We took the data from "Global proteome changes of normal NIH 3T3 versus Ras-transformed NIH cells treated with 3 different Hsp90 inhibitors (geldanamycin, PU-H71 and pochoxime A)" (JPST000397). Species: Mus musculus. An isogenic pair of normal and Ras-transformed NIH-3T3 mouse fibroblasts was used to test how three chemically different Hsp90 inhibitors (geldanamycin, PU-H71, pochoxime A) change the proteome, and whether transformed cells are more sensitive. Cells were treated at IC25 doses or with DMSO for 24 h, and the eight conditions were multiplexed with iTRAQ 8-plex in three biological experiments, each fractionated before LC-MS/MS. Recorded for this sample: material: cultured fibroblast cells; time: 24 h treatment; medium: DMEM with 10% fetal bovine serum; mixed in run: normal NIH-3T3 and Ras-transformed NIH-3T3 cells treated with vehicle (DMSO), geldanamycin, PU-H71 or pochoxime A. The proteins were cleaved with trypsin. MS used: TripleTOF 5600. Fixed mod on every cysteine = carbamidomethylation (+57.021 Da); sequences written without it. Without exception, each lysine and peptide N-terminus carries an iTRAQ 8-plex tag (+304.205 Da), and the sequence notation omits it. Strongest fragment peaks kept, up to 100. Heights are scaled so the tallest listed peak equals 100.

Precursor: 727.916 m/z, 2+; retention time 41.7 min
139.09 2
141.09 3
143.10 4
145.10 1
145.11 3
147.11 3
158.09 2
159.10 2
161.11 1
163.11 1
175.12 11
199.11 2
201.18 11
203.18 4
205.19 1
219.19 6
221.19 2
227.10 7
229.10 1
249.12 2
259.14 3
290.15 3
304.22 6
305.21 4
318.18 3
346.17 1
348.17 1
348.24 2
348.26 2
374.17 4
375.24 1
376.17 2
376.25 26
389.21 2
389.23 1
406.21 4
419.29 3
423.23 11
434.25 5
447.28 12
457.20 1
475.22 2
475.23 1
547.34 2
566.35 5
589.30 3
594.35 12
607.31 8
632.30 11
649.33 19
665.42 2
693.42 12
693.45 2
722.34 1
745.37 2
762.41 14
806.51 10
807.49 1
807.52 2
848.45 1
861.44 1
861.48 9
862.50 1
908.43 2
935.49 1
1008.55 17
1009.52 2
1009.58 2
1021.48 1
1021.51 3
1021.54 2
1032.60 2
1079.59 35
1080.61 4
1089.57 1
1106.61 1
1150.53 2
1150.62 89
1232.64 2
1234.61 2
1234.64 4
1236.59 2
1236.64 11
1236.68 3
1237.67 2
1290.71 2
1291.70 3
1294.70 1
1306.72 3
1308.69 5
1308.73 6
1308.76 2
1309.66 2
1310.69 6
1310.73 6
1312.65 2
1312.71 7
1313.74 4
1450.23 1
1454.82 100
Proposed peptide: AAFVLPEFTR, probability 99%
Molecular formula: C62[13C]7H107N16[15N]O17 | Theoretical neutral mass: 1453.8236 Da | Backbone bonds with an ion: 7 of 9 | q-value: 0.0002 | Species: Mus musculus | Measured neutral mass: 1453.817 Da | Residues whose order the peaks leave open: P6-E7, F8-T9
Interpreted peaks: {"158.09": "y1-17", "175.12": "y1", "259.14": "y2-17", "305.21": "cleaved tag", "318.18": "internal AFV", "348.26": "a1", "374.17": "internal PEF", "376.25": "b1", "406.21": "y3-17", "419.29": "a2", "423.23": "y3", "447.28": "b2", "475.22": "internal PEFT", "566.35": "a3", "594.35": "b3", "632.30": "y5-17", "649.33": "y5", "693.42": "b4", "745.37": "y6-17", "762.41": "y6", "806.51": "b5", "861.48": "y7", "1008.55": "y8", "1032.60": "b7", "1079.59": "y9", "1454.82": "prec"}